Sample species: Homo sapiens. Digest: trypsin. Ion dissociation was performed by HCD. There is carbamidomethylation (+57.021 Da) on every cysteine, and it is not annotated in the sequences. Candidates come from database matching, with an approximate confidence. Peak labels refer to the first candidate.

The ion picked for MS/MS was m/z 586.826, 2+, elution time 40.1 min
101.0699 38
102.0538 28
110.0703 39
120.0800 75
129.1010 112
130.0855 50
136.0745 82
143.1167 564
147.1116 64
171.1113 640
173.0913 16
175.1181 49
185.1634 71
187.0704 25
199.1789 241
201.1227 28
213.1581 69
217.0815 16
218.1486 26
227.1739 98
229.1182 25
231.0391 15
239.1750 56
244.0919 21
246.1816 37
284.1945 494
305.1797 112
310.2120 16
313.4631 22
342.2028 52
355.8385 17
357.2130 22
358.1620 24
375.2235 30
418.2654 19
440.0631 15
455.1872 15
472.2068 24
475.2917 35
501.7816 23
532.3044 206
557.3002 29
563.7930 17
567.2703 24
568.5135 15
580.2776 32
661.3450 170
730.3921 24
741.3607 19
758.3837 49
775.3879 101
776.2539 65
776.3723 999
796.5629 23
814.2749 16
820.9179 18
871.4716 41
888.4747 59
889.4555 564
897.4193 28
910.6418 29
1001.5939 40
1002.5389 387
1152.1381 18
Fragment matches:
ion	m/z
y1 +K	147.1116
y2 +A	218.1486
y3 +S	305.1797
y4 +L	418.2654
y6 +GG	532.3044
y7 +E	661.3450
y8 +N[Deamidated]	776.3723
y9 +L	889.4555
y10 +L	1002.5389
b2 +AV	171.1113
b3 +L	284.1945
y1-H2O	129.1010
y1-NH3	130.0855
y2-NH3	201.1227
a2	143.1167
VL-CO internal	185.1634
EG internal	187.0704
LL-CO internal	199.1789
VL internal	213.1581
LL internal	227.1739
LN[Deamidated] internal	229.1182
EGG internal	244.0919
Imm-E	102.0538
Proposed peptides:
- AVLLN[Deamidated]EGGLSAK (prob. 0.99)
Formula: C51H89N13O18 | Monoisotopic mass: 1171.6449 Da | Intensity explained: 79% | Backbone bonds with an ion: 9 of 11 | From protein: Arachidonate 12-lipoxygenase, 12R-type (ALOX12B, O75342) | Order not shown by the fragments: A1-V2